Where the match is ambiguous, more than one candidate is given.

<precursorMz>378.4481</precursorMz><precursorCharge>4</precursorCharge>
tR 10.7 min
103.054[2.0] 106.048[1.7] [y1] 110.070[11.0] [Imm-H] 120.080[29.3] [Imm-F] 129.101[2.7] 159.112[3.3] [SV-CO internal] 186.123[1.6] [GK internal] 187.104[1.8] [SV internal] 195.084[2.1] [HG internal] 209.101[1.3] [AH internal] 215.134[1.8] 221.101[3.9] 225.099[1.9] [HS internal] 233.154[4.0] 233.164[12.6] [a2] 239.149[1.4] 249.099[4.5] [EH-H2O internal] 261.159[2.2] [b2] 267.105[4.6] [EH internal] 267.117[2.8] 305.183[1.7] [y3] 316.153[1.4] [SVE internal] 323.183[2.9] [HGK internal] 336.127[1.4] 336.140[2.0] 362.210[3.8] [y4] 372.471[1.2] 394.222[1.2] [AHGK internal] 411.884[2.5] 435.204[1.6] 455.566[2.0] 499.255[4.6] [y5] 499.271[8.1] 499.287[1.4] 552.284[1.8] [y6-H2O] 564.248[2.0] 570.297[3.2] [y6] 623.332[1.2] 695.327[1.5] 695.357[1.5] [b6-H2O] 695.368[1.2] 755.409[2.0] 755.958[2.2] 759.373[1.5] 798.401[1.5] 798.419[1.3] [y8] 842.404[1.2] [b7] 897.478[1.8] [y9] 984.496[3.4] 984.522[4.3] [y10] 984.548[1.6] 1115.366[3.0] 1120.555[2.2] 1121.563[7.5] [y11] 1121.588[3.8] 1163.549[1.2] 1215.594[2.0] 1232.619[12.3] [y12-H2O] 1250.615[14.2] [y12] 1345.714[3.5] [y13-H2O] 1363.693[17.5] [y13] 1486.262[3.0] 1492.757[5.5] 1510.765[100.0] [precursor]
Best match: FIEHSVEVAHGKAS [99%]
Formula: C67H103N19O21 | Monoisotopic mass: 1509.7576 Da | Precursor error: +3.8 ppm | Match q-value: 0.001 | Protein match: Lysosomal-associated transmembrane protein 5 (LAPTM5, Q13571) | Location: 36-49 | Protein's organism: Homo sapiens | Residues the ladder does not order: K12-A13

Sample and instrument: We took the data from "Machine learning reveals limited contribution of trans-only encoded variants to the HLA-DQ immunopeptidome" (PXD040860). Sample organism: Homo sapiens. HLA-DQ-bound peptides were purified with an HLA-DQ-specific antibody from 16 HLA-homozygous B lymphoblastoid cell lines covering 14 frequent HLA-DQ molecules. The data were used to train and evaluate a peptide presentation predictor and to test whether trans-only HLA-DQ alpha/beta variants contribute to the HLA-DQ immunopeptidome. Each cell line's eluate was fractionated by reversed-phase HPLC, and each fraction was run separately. The peptides were analyzed without enzymatic digestion. Measurements were performed with TripleTOF 5600 as the instrument.